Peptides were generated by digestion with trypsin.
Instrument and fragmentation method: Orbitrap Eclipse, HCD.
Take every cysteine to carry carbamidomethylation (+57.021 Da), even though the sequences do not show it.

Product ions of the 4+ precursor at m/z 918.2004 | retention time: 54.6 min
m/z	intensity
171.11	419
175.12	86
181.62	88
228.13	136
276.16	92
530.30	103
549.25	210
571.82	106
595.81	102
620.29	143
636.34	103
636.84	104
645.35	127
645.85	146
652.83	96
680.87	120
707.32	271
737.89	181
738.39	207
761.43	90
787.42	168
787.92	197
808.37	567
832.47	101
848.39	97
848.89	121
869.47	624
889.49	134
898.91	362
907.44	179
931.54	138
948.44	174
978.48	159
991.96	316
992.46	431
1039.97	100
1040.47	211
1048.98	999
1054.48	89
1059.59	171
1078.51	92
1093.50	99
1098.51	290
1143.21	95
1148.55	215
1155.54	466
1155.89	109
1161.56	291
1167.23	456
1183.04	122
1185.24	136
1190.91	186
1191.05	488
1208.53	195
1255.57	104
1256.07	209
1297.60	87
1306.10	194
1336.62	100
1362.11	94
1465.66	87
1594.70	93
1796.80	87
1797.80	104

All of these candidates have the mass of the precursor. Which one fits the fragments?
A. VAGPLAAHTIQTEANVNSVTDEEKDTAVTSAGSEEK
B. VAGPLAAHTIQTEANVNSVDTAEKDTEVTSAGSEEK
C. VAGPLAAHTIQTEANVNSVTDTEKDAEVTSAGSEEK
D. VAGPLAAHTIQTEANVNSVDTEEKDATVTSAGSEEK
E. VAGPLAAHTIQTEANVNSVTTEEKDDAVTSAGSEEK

E.

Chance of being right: 0.99
Peak annotations: b2 = 171.11; b3 = 228.13; y2 = 276.16; b11^2 = 530.30; y5 = 549.25; b12-18^2 = 571.82; y6 = 620.29; b13-18^2 = 636.34; b13-18^2 isotope = 636.84; b13^2 = 645.35; b13^2 isotope = 645.85; b14^2 = 680.87; y7 = 707.32; b15^2 = 737.89; b15^2 isotope = 738.39; b16^2 = 787.42; b16^2 isotope = 787.92; y8 = 808.37; y16^2 = 848.39; y16^2 isotope = 848.89; y17^2 = 898.91; y9 = 907.44; b10 = 931.54; y18^2 = 948.44; y10 = 978.48; y19^2 = 991.96; y19^2 isotope = 992.46; y20-18^2 = 1039.97; y20-17^2 = 1040.47; y20^2 = 1048.98; b11 = 1059.59; y11 = 1093.50; y21^2 = 1098.51; y22^2 = 1155.54; y34^3 = 1167.23; y35^3 = 1190.91; y23^2 = 1191.05; y12 = 1208.53; y24^2 = 1255.57; y24^2 isotope = 1256.07; y25^2 = 1306.10; y13 = 1336.62; y14 = 1465.66; y15 = 1594.70; y17 = 1796.80; y17 isotope = 1797.80